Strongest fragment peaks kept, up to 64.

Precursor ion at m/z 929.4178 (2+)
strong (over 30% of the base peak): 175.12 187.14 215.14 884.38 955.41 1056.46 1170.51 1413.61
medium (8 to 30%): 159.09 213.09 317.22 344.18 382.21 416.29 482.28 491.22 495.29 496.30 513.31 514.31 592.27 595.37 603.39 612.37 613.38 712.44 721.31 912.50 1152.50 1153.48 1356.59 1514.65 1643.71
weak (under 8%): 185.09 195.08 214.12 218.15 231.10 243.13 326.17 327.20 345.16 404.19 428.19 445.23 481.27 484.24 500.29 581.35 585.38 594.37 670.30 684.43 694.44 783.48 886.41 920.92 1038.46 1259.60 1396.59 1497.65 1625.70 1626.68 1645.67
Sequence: TLETGWNTAYETSNDR
Assignment confidence: very high, 99%
Modified residues: none | Theoretical neutral mass: 1856.8177 Da | Error: +1.8 ppm | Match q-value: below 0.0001 | Measured neutral mass: 1856.821 Da
Assigned peaks:
187.14  a2
1170.51  y10
215.14  b2
884.38  y7
955.41  y8
1056.46  y9
1413.61  y12
175.12  y1
592.27  y5
1514.65  y13
721.31  y6
1356.59  y11
159.09  immonium W
344.18  b3
1153.48  y10-NH3
1643.71  y14
491.22  y4
213.09  internal-ET-H2O
1152.50  y10-H2O
484.24  b5-H2O
243.13  internal-LE
1396.59  y12-NH3
1626.68  y14-NH3
326.17  b3-H2O
404.19  y3
231.10  internal-ET
445.23  b4
1038.46  y9-H2O
345.16  internal-TGW
1625.70  y14-H2O

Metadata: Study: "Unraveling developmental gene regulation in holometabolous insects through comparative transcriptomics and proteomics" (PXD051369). Sample organism: Bombyx mori. Conditions of this sample: material: whole animal; time: pupa, day 3 post-pupation; stage: pupa. The sample was digested using trypsin. The instrument was Orbitrap Exploris 480, and the fragmentation method was HCD.